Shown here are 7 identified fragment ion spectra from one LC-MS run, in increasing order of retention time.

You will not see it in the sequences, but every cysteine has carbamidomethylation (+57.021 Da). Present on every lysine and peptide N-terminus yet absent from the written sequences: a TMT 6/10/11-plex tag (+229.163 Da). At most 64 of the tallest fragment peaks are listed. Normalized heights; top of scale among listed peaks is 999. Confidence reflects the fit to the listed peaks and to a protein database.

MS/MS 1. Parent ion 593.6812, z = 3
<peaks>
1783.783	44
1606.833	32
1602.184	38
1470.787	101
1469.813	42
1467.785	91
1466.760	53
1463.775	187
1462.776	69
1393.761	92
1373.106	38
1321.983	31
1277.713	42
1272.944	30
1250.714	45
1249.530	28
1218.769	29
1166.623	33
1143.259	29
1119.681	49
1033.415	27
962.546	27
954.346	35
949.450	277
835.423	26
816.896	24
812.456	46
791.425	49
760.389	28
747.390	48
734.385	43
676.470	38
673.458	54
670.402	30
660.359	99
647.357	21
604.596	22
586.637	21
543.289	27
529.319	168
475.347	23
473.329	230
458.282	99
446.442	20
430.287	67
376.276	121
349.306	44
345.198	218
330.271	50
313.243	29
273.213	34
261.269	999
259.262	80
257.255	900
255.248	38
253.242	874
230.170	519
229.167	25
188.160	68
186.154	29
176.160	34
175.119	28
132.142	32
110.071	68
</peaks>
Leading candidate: DIAMSSDKPK
Confidence: 0.99
Elemental formula: C69[13C]12H138N15[15N]3O23S
Order not shown by the fragments: S6-D7
Fragment annotation: 230.170 [intact tag], 345.198 [b1], 376.276 [y1], 430.287 [a2], 458.282 [b2], 473.329 [y2], 529.319 [b3], 647.357 [int(SSDK)], 660.359 [b4], 747.390 [b5], 949.450 [b7], 1119.681 [y6], 1250.714 [y7]

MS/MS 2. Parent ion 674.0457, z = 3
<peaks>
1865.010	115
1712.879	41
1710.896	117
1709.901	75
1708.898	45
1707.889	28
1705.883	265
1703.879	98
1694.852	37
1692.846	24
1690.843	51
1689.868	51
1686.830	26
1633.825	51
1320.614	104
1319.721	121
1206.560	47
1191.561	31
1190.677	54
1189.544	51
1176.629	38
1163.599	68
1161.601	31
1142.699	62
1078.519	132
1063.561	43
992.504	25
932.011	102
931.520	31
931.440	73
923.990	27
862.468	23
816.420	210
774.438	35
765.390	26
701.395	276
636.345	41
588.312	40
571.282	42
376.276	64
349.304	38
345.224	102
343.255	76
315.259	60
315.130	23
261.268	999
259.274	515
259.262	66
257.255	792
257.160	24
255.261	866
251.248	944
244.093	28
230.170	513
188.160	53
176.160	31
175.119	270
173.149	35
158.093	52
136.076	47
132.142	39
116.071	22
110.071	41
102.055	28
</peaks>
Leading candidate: LKNQFDDINEAVR
Confidence: 0.99
Elemental formula: C83[13C]8H148N22[15N]2O27
Order not shown by the fragments: N9-E10, A11-V12
Fragment annotation: 102.055 [imm E], 158.093 [y1-NH3], 175.119 [y1], 230.170 [intact tag], 257.160 [y2-NH3], 315.259 [a1], 343.255 [b1], 345.224 [y3], 571.282 [y5-NH3], 588.312 [y5], 701.395 [y6], 816.420 [y7], 931.440 [y8], 1078.519 [y9], 1189.544 [y10-NH3], 1206.560 [y10], 1319.721 [b7], 1320.614 [y11]

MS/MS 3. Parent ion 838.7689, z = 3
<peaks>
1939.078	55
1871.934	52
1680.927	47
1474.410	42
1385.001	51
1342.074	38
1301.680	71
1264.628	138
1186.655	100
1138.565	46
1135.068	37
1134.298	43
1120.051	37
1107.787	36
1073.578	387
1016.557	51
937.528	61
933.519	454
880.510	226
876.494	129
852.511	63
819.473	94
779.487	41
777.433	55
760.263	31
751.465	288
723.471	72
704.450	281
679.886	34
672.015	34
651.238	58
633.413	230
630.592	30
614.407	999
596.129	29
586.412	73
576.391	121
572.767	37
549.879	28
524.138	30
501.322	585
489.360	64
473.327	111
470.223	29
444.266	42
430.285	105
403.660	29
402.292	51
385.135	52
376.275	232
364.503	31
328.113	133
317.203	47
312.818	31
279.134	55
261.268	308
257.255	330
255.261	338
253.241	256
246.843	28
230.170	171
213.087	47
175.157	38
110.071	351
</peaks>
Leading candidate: SIAIHEGPDDLGM[Oxidation]GGDAGSLK
Confidence: 0.99
Elemental formula: C101[13C]8H178N26[15N]2O37S
Order not shown by the fragments: P8-D10, L11-M13
Fragment annotation: 110.071 [imm H], 213.087 [int(PD)], 230.170 [intact tag], 317.203 [b1], 328.113 [int(PDD)], 376.275 [y1], 385.135 [int(GPDD)], 402.292 [a2], 430.285 [b2], 473.327 [a3], 489.360 [y2], 501.322 [b3], 576.391 [y3], 586.412 [a4], 614.407 [b4], 633.413 [y4], 704.450 [y5], 723.471 [a5], 751.465 [b5], 819.473 [y6], 852.511 [a6], 876.494 [y7], 880.510 [b6], 933.519 [y8], 937.528 [b7], 1016.557 [y9-CH4SO], 1073.578 [y10-CH4SO], 1186.655 [y11-CH4SO], 1264.628 [b10], 1301.680 [y12-CH4SO]

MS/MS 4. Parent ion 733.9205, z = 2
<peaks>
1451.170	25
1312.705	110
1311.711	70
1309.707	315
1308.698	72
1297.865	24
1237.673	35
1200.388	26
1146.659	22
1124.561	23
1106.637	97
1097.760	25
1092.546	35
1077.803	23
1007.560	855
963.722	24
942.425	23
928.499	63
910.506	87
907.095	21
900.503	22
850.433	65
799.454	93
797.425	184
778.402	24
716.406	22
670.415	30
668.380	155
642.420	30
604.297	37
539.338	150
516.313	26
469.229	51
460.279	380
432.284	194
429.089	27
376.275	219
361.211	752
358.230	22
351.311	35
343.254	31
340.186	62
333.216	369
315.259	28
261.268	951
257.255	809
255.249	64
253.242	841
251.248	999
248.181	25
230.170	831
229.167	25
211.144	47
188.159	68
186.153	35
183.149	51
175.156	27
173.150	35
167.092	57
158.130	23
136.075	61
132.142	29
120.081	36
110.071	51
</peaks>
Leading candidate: MVPLEEYK
Confidence: 0.99
Elemental formula: C62[13C]8H113N11[15N]2O18S
Order not shown by the fragments: none
Fragment annotation: 136.075 [imm Y], 230.170 [intact tag], 333.216 [a1], 340.186 [int(PLE)], 361.211 [b1], 376.275 [y1], 432.284 [a2], 460.279 [b2], 469.229 [int(PLEE)], 539.338 [y2], 642.420 [a4], 668.380 [y3], 670.415 [b4], 797.425 [y4], 799.454 [b5], 900.503 [a6], 910.506 [y5], 928.499 [b6], 1007.560 [y6], 1106.637 [y7]

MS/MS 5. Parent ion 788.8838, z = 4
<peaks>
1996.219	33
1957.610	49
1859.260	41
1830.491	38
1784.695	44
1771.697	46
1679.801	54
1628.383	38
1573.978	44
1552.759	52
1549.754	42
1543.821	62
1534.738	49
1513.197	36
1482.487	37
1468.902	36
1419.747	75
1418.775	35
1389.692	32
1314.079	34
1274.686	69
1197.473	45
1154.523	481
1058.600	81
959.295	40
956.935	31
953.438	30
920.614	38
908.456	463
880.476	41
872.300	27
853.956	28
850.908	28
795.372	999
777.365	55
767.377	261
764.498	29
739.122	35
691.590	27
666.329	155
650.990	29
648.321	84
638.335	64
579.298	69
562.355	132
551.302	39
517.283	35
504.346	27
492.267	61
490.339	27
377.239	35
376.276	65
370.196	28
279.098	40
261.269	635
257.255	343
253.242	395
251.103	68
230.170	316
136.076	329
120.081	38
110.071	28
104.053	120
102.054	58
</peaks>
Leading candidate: FDSSELMDYEYDEENHKWK
Confidence: 0.99
Elemental formula: C133[13C]12H209N28[15N]3O45S
Order not shown by the fragments: M7-D8, Y9-E10, D12-K17
Fragment annotation: 102.054 [imm E], 104.053 [imm M], 110.071 [imm H], 120.081 [imm F], 136.076 [imm Y], 230.170 [intact tag], 251.103 [int(DY-CO)], 279.098 [int(DY)], 376.276 [y1], 377.239 [b1], 492.267 [b2], 551.302 [a3], 562.355 [y2], 579.298 [b3], 638.335 [a4], 648.321 [b4-H2O], 666.329 [b4], 767.377 [a5], 777.365 [b5-H2O], 795.372 [b5], 853.956 [y9²⁺], 908.456 [b6], 1154.523 [b8], 1543.821 [y8]

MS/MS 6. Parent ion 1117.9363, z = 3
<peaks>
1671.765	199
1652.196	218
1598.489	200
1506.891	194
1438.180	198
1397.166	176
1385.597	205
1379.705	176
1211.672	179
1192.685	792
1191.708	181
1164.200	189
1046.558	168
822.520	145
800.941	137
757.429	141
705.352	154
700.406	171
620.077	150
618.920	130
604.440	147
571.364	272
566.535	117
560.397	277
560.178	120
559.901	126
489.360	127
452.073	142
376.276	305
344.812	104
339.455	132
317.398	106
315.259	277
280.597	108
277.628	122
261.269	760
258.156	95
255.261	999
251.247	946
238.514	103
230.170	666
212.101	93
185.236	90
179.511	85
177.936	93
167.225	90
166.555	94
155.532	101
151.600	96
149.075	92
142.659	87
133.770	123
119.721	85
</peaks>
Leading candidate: LIDEGANAECTNKDGLPCIYVAIK
Confidence: 0.90
Elemental formula: C138[13C]12H246N33[15N]3O45S2
Order not shown by the fragments: L1-D3, A6-L16, P17-I19, Y20-V21
Fragment annotation: 230.170 [intact tag], 315.259 [a1], 376.276 [y1], 489.360 [y2], 560.397 [y3], 571.364 [b3], 700.406 [b4], 757.429 [b5], 822.520 [y5], 1192.685 [y8]

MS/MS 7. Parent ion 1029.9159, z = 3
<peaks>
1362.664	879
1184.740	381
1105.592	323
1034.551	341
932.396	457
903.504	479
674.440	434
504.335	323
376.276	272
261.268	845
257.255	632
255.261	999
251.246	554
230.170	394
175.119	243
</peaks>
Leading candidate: EKNQLIIEIDSLQAMNDGLQK
Confidence: 0.90
Elemental formula: C126[13C]12H234N31[15N]3O42S
Order not shown by the fragments: E1-I6, I7-Q13, N16-D17, G18-L19
Fragment annotation: 230.170 [intact tag], 376.276 [y1], 504.335 [y2], 674.440 [y4], 903.504 [y6], 1034.551 [y7], 1105.592 [y8], 1184.740 [b6]

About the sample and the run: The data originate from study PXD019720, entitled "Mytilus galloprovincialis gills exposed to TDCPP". The material is from Mytilus galloprovincialis. enzyme=trypsin. Measured on LTQ Orbitrap Elite.